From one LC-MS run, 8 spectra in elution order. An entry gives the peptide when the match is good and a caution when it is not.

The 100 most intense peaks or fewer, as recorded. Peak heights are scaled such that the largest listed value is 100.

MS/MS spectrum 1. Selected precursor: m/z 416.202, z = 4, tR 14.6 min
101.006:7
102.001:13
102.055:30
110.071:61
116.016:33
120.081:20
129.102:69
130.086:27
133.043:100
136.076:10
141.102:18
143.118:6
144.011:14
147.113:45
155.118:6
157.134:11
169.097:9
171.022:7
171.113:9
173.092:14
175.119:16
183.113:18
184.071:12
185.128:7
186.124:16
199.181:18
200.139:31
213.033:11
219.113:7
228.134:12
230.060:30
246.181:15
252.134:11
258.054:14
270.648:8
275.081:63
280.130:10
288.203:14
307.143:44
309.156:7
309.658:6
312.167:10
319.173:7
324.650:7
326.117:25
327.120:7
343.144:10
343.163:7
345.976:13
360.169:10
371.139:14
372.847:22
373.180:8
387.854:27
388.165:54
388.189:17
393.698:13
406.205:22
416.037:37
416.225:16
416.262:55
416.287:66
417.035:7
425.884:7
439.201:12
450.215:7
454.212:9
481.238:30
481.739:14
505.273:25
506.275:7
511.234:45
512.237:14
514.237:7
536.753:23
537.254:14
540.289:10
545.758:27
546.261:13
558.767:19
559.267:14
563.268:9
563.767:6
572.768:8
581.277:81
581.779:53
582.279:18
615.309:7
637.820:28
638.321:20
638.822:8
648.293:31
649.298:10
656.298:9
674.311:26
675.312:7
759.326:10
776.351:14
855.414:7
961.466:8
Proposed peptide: C(cam)NLLAEK(cam)QHGFC(cam)K
Probability: 75%
Fragment annotation: [(102.055, "E immonium"), (110.071, "H immonium"), (120.081, "F immonium"), (129.102, "y1-H2O+"), (130.086, "y1-NH3+"), (133.043, "a1+"), (147.113, "y1+"), (157.134, "int LA-CO"), (185.128, "int LA"), (200.139, "int NL-CO"), (228.134, "int NL"), (258.054, "b2-NH3+"), (275.081, "b2+"), (307.143, "y2+"), (324.650, "y5++"), (360.169, "a3+"), (371.139, "b3-NH3+"), (387.854, "y9+++"), (388.165, "b3+"), (388.189, "y9+++ isotope"), (454.212, "y3+"), (481.238, "y7++"), (481.739, "y7++ isotope"), (511.234, "y4+"), (512.237, "y4+ isotope"), (536.753, "y8-H2O++"), (537.254, "y8-H2O++ isotope"), (545.758, "y8++"), (546.261, "y8++ isotope"), (572.768, "y9-NH3++"), (581.277, "y9++"), (581.779, "y9++ isotope"), (582.279, "y9++ 2nd isotope"), (637.820, "y10++"), (638.321, "y10++ isotope"), (638.822, "y10++ 2nd isotope"), (648.293, "y5+"), (649.298, "y5+ isotope"), (759.326, "y6-NH3+"), (776.351, "y6+"), (961.466, "y7+")]

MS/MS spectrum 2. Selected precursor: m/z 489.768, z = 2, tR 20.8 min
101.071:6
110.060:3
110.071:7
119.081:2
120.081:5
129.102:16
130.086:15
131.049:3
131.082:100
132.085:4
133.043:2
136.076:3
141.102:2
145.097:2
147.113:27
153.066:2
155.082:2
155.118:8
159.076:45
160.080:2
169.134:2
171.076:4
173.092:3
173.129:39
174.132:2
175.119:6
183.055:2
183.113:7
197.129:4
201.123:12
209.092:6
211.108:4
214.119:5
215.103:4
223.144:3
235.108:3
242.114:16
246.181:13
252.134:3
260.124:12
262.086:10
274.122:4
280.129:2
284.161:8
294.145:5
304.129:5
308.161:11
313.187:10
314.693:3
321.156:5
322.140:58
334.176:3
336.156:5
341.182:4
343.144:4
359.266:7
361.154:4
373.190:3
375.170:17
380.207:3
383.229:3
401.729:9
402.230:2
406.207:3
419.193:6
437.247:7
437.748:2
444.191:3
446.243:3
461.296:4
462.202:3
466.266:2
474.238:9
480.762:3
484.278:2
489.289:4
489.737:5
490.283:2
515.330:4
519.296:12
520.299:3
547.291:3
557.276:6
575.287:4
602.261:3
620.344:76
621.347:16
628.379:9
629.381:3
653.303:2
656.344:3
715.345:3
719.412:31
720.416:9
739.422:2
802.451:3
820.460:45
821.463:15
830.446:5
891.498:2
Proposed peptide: SATVTC(cam)LVK
Probability: 99%
Protein: Immunoglobulin heavy constant mu (Ighm, P01872)
Taxon: Mus musculus
Fragment annotation: [(129.102, "y1-H2O+"), (130.086, "y1-NH3+"), (131.082, "a2+"), (132.085, "a2+ isotope"), (133.043, "C(cam) immonium"), (145.097, "int AT-CO"), (147.113, "y1+"), (155.082, "int AT-H2O"), (159.076, "b2+"), (160.080, "b2+ isotope"), (173.092, "int AT"), (173.129, "int TV-CO"), (174.132, "int TV-CO isotope"), (183.113, "int TV-H2O"), (201.123, "int TV"), (242.114, "b3-H2O+"), (246.181, "y2+"), (260.124, "b3+"), (262.086, "int TC(cam)"), (274.122, "int C(cam)L"), (341.182, "b4-H2O+"), (343.144, "int VTC(cam)-H2O"), (359.266, "y3+"), (361.154, "int VTC(cam)"), (373.190, "int C(cam)LV"), (375.170, "int TC(cam)L"), (401.729, "y7-H2O++"), (402.230, "y7-H2O++ isotope"), (437.247, "y8-H2O++"), (437.748, "y8-H2O++ isotope"), (462.202, "int TVTC(cam)"), (474.238, "int VTC(cam)L"), (480.762, "precursor-H2O++"), (519.296, "y4+"), (520.299, "y4+ isotope"), (602.261, "b6-H2O+"), (620.344, "y5+"), (621.347, "y5+ isotope"), (715.345, "b7-H2O+"), (719.412, "y6+"), (720.416, "y6+ isotope"), (802.451, "y7-H2O+"), (820.460, "y7+"), (821.463, "y7+ isotope"), (891.498, "y8+")]

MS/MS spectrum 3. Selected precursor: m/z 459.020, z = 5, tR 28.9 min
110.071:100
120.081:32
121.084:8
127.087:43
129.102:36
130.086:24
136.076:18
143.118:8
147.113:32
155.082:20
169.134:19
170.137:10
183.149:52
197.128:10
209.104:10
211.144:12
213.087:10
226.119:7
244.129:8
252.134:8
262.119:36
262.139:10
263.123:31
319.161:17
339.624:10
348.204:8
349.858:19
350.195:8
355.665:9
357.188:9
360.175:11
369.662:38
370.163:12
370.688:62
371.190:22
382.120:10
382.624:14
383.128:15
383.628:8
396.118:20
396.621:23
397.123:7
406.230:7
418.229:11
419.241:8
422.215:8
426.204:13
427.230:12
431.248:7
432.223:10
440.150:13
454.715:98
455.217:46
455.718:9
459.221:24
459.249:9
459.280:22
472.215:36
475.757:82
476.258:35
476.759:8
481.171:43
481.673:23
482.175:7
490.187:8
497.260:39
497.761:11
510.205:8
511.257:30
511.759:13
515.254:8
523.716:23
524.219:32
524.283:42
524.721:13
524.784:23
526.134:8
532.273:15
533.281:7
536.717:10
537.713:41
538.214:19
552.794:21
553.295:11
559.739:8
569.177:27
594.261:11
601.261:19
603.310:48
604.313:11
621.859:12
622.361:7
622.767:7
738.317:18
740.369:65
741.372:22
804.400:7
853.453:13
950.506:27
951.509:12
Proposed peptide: unassigned

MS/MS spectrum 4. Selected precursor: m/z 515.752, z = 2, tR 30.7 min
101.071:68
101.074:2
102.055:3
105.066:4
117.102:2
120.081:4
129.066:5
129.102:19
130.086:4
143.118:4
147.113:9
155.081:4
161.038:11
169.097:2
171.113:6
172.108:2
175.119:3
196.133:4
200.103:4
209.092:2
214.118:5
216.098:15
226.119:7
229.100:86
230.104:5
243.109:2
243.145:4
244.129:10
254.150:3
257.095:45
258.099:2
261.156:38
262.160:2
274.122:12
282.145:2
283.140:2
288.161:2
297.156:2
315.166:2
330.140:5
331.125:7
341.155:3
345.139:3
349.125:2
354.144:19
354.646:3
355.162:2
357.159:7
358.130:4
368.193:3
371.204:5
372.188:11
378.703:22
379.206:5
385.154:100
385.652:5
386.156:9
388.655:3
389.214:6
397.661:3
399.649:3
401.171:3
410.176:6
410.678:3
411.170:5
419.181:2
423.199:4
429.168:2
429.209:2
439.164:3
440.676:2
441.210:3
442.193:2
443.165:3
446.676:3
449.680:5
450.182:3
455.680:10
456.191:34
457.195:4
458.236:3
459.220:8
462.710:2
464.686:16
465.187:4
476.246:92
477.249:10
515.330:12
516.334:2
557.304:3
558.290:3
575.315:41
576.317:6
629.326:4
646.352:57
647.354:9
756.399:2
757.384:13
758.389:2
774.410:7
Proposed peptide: unidentified

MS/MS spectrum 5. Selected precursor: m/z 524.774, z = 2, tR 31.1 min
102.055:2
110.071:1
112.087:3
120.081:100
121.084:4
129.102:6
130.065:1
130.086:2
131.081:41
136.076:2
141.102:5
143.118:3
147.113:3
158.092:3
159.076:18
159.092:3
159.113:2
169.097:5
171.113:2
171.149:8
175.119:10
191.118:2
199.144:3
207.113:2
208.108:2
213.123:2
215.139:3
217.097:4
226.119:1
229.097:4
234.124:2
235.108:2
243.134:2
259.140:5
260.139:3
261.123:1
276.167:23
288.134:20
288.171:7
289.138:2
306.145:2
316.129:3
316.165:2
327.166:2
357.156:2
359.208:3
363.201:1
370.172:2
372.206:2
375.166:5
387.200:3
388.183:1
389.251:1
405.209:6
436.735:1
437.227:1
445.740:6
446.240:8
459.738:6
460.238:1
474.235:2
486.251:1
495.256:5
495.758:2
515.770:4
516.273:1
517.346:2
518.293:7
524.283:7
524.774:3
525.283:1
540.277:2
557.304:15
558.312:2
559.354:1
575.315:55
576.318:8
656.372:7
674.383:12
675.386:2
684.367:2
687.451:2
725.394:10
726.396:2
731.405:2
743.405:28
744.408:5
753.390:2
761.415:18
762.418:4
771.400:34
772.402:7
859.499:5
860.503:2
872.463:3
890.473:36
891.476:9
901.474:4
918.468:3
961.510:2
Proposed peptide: SAFS(-h2o)VGLETR
Probability: 90%
Fragment annotation: [(102.055, "E immonium"), (112.087, "R-NH3 immonium"), (120.081, "F immonium"), (121.084, "F immonium isotope"), (131.081, "a2+"), (141.102, "int S(-h2o)V-CO"), (143.118, "int GL-CO"), (158.092, "y1-NH3+"), (159.076, "b2+"), (169.097, "int S(-h2o)V"), (171.113, "int GL"), (175.119, "y1+"), (208.108, "int S(-h2o)VG-H2O"), (215.139, "int LE-CO"), (217.097, "int FS(-h2o)"), (226.119, "int S(-h2o)VG"), (243.134, "int LE"), (259.140, "y2-NH3+"), (276.167, "y2+"), (288.134, "b3-H2O+"), (289.138, "b3-H2O+ isotope"), (306.145, "b3+"), (316.165, "int FS(-h2o)V"), (357.156, "b4-H2O+"), (363.201, "y7-H2O++"), (372.206, "y7++"), (375.166, "b4+"), (387.200, "y3-H2O+"), (388.183, "y3-NH3+"), (405.209, "y3+"), (436.735, "y8-H2O++"), (437.227, "y8-NH3++"), (445.740, "y8++"), (446.240, "a5+"), (474.235, "b5+"), (515.770, "precursor-H2O++"), (516.273, "precursor-H2O++ isotope"), (518.293, "y4+"), (524.774, "precursor++"), (557.304, "y5-H2O+"), (558.312, "y5-H2O+ isotope"), (575.315, "y5+"), (576.318, "y5+ isotope"), (656.372, "y6-H2O+"), (674.383, "y6+"), (675.386, "y6+ isotope"), (725.394, "y7-H2O+"), (726.396, "y7-H2O+ isotope"), (743.405, "y7+"), (744.408, "y7+ isotope"), (872.463, "y8-H2O+"), (890.473, "y8+"), (891.476, "y8+ isotope"), (961.510, "y9+")]

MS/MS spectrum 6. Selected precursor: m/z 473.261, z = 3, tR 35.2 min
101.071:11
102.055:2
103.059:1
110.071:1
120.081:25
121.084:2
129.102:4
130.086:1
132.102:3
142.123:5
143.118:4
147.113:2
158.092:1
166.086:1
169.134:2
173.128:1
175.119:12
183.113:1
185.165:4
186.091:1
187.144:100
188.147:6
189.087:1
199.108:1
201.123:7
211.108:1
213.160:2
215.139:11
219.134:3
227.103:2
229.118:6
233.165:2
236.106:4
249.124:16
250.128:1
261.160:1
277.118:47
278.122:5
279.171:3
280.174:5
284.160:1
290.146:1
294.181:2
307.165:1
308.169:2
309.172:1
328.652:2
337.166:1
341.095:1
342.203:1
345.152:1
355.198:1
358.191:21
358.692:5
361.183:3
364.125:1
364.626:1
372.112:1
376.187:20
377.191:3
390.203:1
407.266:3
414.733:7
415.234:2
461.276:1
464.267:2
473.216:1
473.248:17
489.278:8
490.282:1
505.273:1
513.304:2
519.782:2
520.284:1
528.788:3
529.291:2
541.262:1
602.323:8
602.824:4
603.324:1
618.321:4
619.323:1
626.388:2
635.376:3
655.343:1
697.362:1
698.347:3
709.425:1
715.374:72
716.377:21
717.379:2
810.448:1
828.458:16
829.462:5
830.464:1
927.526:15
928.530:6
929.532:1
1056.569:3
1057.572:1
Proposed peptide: TIFEVLPEKADR
Probability: 99%
Fragment annotation: [(102.055, "E immonium"), (120.081, "F immonium"), (121.084, "F immonium isotope"), (158.092, "y1-NH3+"), (175.119, "y1+"), (185.165, "int VL-CO"), (187.144, "a2+"), (188.147, "a2+ isotope"), (199.108, "int PE-CO"), (201.123, "int EV-CO"), (211.108, "int EV-H2O"), (213.160, "int VL"), (215.139, "b2+"), (227.103, "int PE"), (229.118, "int EV"), (233.165, "int IF-CO"), (249.124, "int FE-CO"), (250.128, "int FE-CO isotope"), (261.160, "int IF"), (277.118, "int FE"), (278.122, "int FE isotope"), (290.146, "y2+"), (342.203, "int EVL"), (355.198, "int PEK"), (358.191, "y6++"), (358.692, "y6++ isotope"), (361.183, "y3+"), (376.187, "int FEV"), (377.191, "int FEV isotope"), (390.203, "int IFE"), (414.733, "y7++"), (415.234, "y7++ isotope"), (464.267, "y8++"), (489.278, "y4+"), (490.282, "y4+ isotope"), (519.782, "y9-H2O++"), (520.284, "y9-H2O++ isotope"), (528.788, "y9++"), (529.291, "y9++ isotope"), (541.262, "int PEKAD"), (602.323, "y10++"), (602.824, "y10++ isotope"), (603.324, "y10++ 2nd isotope"), (618.321, "y5+"), (619.323, "y5+ isotope"), (697.362, "y6-H2O+"), (698.347, "y6-NH3+"), (715.374, "y6+"), (716.377, "y6+ isotope"), (717.379, "y6+ 2nd isotope"), (810.448, "y7-H2O+"), (828.458, "y7+"), (829.462, "y7+ isotope"), (830.464, "y7+ 2nd isotope"), (927.526, "y8+"), (928.530, "y8+ isotope"), (929.532, "y8+ 2nd isotope"), (1056.569, "y9+"), (1057.572, "y9+ isotope")]

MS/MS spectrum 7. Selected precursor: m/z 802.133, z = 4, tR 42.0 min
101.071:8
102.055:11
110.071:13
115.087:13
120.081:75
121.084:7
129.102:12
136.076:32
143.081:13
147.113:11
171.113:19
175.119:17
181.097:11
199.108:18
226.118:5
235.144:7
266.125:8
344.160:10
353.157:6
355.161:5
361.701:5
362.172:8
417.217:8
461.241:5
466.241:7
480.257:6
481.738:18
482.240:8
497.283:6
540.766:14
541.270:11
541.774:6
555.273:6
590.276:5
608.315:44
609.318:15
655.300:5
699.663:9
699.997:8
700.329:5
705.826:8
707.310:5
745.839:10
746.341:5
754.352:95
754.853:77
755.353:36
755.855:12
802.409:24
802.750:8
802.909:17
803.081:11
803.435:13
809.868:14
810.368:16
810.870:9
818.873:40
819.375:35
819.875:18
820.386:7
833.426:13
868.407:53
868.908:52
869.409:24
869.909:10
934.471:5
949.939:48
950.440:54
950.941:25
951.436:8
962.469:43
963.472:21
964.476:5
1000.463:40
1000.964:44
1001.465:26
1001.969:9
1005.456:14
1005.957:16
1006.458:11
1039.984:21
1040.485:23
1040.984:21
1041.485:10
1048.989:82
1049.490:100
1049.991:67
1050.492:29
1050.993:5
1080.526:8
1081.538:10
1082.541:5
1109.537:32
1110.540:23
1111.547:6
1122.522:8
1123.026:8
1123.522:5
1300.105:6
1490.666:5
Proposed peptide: AALSHQPQEFPTYVEPTNDEIC(cam)EAFRR
Probability: 99%
Protein: Vitamin D-binding protein (Gc, P21614)
Taxon: Mus musculus
Fragment annotation: [(101.071, "Q immonium"), (102.055, "E immonium"), (110.071, "H immonium"), (115.087, "a2+"), (120.081, "F immonium"), (121.084, "F immonium isotope"), (136.076, "Y immonium"), (143.081, "b2+"), (171.113, "int PT-CO"), (175.119, "y1+"), (181.097, "int PT-H2O"), (199.108, "int PT"), (226.118, "int QP"), (266.125, "int HQ"), (344.160, "int PTY-H2O"), (353.157, "int SHQ"), (355.161, "int PQE"), (362.172, "int PTY"), (417.217, "b8++"), (461.241, "int PTYV"), (466.241, "int LSHQ"), (480.257, "b5+"), (481.738, "b9++"), (482.240, "b9++ isotope"), (540.766, "y8++"), (541.270, "y8++ isotope"), (541.774, "y8++ 2nd isotope"), (555.273, "b10++"), (608.315, "b6+"), (609.318, "b6+ isotope"), (655.300, "y10++"), (699.663, "y17+++"), (699.997, "y17+++ isotope"), (700.329, "int PQEFPT"), (705.826, "y11++"), (745.839, "y12-NH3++"), (746.341, "y12-NH3++ isotope"), (754.352, "y12++"), (754.853, "y12++ isotope"), (755.353, "y12++ 2nd isotope"), (755.855, "y12++ 3rd isotope"), (809.868, "y13-H2O++"), (810.368, "y13-H2O++ isotope"), (810.870, "y13-H2O++ 2nd isotope"), (818.873, "y13++"), (819.375, "y13++ isotope"), (819.875, "y13++ 2nd isotope"), (833.426, "b8+"), (868.407, "y14++"), (868.908, "y14++ isotope"), (869.409, "y14++ 2nd isotope"), (869.909, "y14++ 3rd isotope"), (934.471, "a9+"), (949.939, "y15++"), (950.440, "y15++ isotope"), (950.941, "y15++ 2nd isotope"), (951.436, "y15++ 3rd isotope"), (962.469, "b9+"), (963.472, "b9+ isotope"), (964.476, "b9+ 2nd isotope"), (1000.463, "y16++"), (1000.964, "y16++ isotope"), (1001.465, "y16++ 2nd isotope"), (1001.969, "y16++ 3rd isotope"), (1039.984, "y17-H2O++"), (1040.485, "y17-H2O++ isotope"), (1040.984, "y17-H2O++ 2nd isotope"), (1041.485, "y17-H2O++ 3rd isotope"), (1048.989, "y17++"), (1049.490, "y17++ isotope"), (1049.991, "y17++ 2nd isotope"), (1050.492, "y17++ 3rd isotope"), (1080.526, "y8+"), (1081.538, "a10+"), (1082.541, "a10+ isotope"), (1109.537, "b10+"), (1110.540, "b10+ isotope"), (1111.547, "b10+ 2nd isotope"), (1122.522, "y18++"), (1123.026, "y18++ isotope"), (1123.522, "y18++ 2nd isotope"), (1490.666, "y12-NH3+")]

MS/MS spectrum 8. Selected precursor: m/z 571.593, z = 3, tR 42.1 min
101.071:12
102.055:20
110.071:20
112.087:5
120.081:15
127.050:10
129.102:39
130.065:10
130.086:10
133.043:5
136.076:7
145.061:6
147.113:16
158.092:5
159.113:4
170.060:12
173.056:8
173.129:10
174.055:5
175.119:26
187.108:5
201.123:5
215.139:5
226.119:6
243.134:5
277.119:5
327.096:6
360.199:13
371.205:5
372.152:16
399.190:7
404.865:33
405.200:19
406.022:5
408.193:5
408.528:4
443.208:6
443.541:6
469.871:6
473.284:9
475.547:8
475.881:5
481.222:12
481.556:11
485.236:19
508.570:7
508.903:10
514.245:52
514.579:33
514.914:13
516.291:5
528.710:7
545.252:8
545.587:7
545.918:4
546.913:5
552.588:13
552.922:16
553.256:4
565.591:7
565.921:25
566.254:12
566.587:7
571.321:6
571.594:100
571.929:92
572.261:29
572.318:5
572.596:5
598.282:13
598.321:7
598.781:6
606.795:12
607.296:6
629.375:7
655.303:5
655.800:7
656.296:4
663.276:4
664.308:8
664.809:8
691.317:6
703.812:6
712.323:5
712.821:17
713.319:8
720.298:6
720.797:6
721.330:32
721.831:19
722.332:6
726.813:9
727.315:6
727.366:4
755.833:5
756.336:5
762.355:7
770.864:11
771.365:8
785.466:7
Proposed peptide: GDVNDNFQGVLQNVR and a calcium ion in place of two protons (+37.947 Da), position not fixed by the fragments
Probability: 90%
Protein: Thrombospondin-1 (Thbs1, P35441)
Taxon: Mus musculus
Fragment annotation: [(101.071, "Q immonium"), (112.087, "R-NH3 immonium"), (120.081, "F immonium"), (145.061, "a2+"), (158.092, "y1-NH3+"), (173.056, "b2+"), (175.119, "y1+"), (371.205, "y3-NH3+"), (481.222, "y12+++"), (481.556, "y12+++ isotope"), (514.245, "y13+++"), (514.579, "y13+++ isotope"), (514.914, "y13+++ 2nd isotope"), (516.291, "y4+"), (552.588, "y14+++"), (552.922, "y14+++ isotope"), (553.256, "y14+++ 2nd isotope"), (565.591, "precursor-H2O+++"), (565.921, "precursor-NH3+++"), (566.254, "precursor-NH3+++ isotope"), (566.587, "precursor-NH3+++ 2nd isotope"), (571.594, "precursor+++"), (571.929, "precursor+++ isotope"), (572.261, "precursor+++ 2nd isotope"), (572.596, "precursor+++ 3rd isotope"), (629.375, "y5+"), (655.303, "y11-H2O++"), (655.800, "y11-NH3++"), (656.296, "y11-NH3++ isotope"), (664.308, "y11++"), (664.809, "y11++ isotope"), (712.323, "y12-H2O++"), (712.821, "y12-NH3++"), (713.319, "y12-NH3++ isotope"), (721.330, "y12++"), (721.831, "y12++ isotope"), (722.332, "y12++ 2nd isotope"), (762.355, "y13-NH3++"), (770.864, "y13++"), (771.365, "y13++ isotope"), (785.466, "y7+")]

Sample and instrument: The sample originates from Mus musculus. The enzyme used for digestion was trypsin. The peptide ions were fragmented by HCD.